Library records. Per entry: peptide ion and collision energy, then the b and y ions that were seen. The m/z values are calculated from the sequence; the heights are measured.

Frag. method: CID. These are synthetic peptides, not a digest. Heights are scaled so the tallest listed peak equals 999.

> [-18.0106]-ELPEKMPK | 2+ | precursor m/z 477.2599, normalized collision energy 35
147.113	20	y1
225.123	10	b2
244.166	130	y2
322.176	30	b3
355.681	100	b6++
365.202	999	y6++
375.206	140	y3
451.219	10	b4
503.301	150	y4
579.314	20	b5
632.344	80	y5
710.354	110	b6
729.396	90	y6
807.407	30	b7

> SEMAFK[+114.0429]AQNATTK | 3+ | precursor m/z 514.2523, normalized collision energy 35
217.082	210	b2
331.677	20	y6++
348.122	50	b3
349.208	30	y3
367.196	60	y7++
404.687	20	b6++
419.159	60	b4
420.245	40	y4
440.205	20	b7++
488.265	120	y8++
504.234	20	b8++
534.288	100	y5
561.799	200	y9++
566.228	40	b5
597.317	400	y10++
662.838	999	y11++
697.822	20	b12++
727.359	20	y12++
733.384	60	y7
808.366	20	b6

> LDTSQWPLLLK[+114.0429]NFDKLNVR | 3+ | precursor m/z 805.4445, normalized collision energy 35
330.166	50	b3
372.722	20	y6++
388.230	20	y3
417.198	20	b4
446.256	10	y7++
501.314	30	y4
503.277	50	y8++
545.257	80	b5
624.346	100	y9++
629.409	100	y5
680.888	60	y10++
705.393	40	b11++
731.336	180	b6
737.430	90	y11++
744.436	40	y6
762.414	70	b12++
793.972	320	y12++
828.389	20	b7
835.949	20	b13++
842.499	999	y13++
891.505	30	y7
893.462	30	b14++
935.539	679	y14++
941.473	40	b8
957.510	10	b15++
999.568	290	y15++
1005.548	30	y8
1014.052	20	b16++
1043.084	420	y16++
1054.557	20	b9
1071.073	20	b17++
1093.608	420	y17++
1120.607	40	b18++
1151.121	120	y18++
1167.641	10	b10

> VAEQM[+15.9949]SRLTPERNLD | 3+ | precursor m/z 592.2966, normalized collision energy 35
171.113	20	b2
300.155	20	b3
372.188	250	y6++
409.695	60	b7++
422.712	80	y7++
428.214	10	b4
466.237	130	b8++
479.254	10	y8++
517.273	649	y4
557.304	50	y9++
565.287	40	b10++
575.249	70	b5
600.820	70	y10++
646.315	20	y5
674.338	160	y11++
707.859	20	b12++
738.367	280	y12++
743.368	829	y6
764.880	20	b13++
802.888	999	y13++
818.383	20	b7
821.422	80	b14++
838.407	400	y14++
844.416	80	y7
931.467	20	b8
957.500	30	y8
1032.514	70	b9

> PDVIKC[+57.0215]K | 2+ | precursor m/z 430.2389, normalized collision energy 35
147.113	91	y1
213.087	999	b2
274.665	45	y4++
307.143	386	y2
312.155	681	b3
324.199	204	y5++
357.186	159	b6++
381.713	590	y6++
425.239	45	b4
435.238	182	y3
548.323	818	y4
553.334	204	b5
647.391	999	y5
713.365	136	b6
762.418	454	y6

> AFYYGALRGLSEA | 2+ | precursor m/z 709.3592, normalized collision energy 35
219.098	40	y2
306.130	250	y3
382.176	110	b3
419.214	10	y4
476.235	150	y5
500.256	30	b9++
518.775	20	y10++
545.239	50	b4
556.798	220	b10++
600.314	360	b11++
602.261	50	b5
632.336	240	y6
664.835	390	b12++
673.298	150	b6
673.841	40	y12++
745.420	150	y7
786.382	160	b7
816.457	80	y8
873.479	330	y9
942.483	490	b8
999.505	60	b9
1036.542	200	y10
1112.589	999	b10
1199.605	330	y11